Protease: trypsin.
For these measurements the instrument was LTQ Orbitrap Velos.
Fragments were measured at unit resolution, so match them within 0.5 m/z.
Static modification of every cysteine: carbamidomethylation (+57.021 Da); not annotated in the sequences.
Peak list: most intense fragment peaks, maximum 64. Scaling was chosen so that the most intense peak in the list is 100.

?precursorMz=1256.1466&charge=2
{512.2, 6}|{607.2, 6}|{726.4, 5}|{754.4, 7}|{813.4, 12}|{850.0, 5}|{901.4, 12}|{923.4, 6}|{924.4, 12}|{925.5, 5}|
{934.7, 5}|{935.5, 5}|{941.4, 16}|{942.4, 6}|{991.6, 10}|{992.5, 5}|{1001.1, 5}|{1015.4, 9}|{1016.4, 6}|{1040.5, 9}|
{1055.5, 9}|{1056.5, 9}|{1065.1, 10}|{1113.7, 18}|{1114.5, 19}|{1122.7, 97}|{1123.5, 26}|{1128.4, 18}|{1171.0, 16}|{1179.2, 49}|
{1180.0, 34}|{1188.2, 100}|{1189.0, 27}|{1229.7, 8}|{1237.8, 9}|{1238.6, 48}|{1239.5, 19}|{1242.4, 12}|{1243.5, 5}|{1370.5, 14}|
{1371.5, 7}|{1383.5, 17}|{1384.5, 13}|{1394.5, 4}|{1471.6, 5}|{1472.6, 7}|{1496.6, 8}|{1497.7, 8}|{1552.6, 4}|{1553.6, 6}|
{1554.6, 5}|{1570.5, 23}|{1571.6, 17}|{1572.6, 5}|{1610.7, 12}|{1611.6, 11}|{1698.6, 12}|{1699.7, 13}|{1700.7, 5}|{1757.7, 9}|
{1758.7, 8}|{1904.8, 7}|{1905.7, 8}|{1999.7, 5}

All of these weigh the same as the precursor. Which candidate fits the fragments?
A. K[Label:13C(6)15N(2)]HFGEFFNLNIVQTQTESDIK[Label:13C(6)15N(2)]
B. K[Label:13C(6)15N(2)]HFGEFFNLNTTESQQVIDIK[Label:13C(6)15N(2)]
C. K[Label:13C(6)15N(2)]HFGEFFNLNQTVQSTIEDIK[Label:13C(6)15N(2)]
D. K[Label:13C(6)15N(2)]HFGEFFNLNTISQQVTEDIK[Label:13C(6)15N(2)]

C, peptide K[Label:13C(6)15N(2)]HFGEFFNLNQTVQSTIEDIK[Label:13C(6)15N(2)]. Per candidate, the matched b and y ions number 15 for A, 15 for B, 26 for C and 18 for D.

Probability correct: 99%
What each peak is: y4 = 512.2, y7 = 813.4, y8 = 941.4, y9 = 1040.5, y12 = 1383.5, y13 = 1496.6, y14 = 1610.7, y15 = 1757.7, y16 = 1904.8, y20 2+ = 1188.2, b6 = 754.4, b7 = 901.4, b8 = 1015.4, b9 = 1128.4, b10 = 1242.4, b11 = 1370.5, b12 = 1471.6, b13 = 1570.5, b14 = 1698.6, b14 2+ = 850.0, b17 = 1999.7, b18 2+ = 1065.1, b19 2+ = 1122.7, y8-H2O = 923.4, y8-NH3 = 924.4, b13-H2O = 1552.6, b13-NH3 = 1553.6, b20 2+ or y20-H2O 2+ = 1179.2, y8-NH3 13C = 925.5, y8 13C = 942.4, b8 13C = 1016.4, b10 13C = 1243.5, b11 13C = 1371.5, y12 13C = 1384.5, y13 13C = 1497.7, b13-NH3 13C = 1554.6, b13 13C = 1571.6, y14 13C = 1611.6, b14 13C = 1699.7, y15 13C = 1758.7, y16 13C = 1905.7